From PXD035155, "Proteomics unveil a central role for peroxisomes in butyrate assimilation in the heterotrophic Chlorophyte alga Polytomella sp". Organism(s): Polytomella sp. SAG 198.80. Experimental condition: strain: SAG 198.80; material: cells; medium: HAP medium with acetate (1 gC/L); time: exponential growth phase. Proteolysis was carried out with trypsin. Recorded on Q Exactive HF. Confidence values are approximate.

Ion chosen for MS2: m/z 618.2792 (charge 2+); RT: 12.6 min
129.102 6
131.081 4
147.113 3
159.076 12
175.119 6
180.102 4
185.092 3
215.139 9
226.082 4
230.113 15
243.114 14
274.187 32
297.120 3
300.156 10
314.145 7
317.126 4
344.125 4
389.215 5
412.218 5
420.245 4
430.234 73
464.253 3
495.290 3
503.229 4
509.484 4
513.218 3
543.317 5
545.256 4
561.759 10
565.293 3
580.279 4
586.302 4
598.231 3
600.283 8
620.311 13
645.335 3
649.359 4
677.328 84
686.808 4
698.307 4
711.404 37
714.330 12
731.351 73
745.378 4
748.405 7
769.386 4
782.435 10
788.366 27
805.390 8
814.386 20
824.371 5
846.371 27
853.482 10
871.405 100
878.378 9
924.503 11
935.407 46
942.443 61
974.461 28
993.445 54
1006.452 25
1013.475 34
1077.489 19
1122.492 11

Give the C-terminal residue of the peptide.
Arginine (R)

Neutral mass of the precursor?
From (m/z − 1.00728) × 2 we get 1234.544 Da.

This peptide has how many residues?
Its length is 12 residues.

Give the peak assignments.
175.12 -> y1 +R; 274.19 -> y2 +V; 389.22 -> y3 +D; 731.35 -> y6 +NPM; 878.38 -> y7 +M[Oxidation]; 935.41 -> y8 +G; 1006.45 -> y9 +A; 1077.49 -> y10 +A; 159.08 -> b2 +SA; 230.11 -> b3 +A; 503.23 -> y4-NH3; 600.28 -> y5-NH3; 714.33 -> y6-NH3; 814.39 -> y7-CH4SO; 871.41 -> y8-CH4SO; 942.44 -> y9-CH4SO; 131.08 -> a2; 344.13 -> internal PMD

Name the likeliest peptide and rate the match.
SAAAGM[Oxidation]NPMDVR, 99%

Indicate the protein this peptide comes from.
Uncharacterized protein (PPAR00522_LOCUS16354, A0A7S0V829, Polytomella parva), residues 133 to 144.

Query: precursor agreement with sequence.
The error is +0.3 ppm relative to the theoretical m/z of 618.2790.

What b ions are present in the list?
b2 and b3.

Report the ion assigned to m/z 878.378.
It is y7 at m/z 878.378: the last 7 residues (MNPMDVR), charge 1+.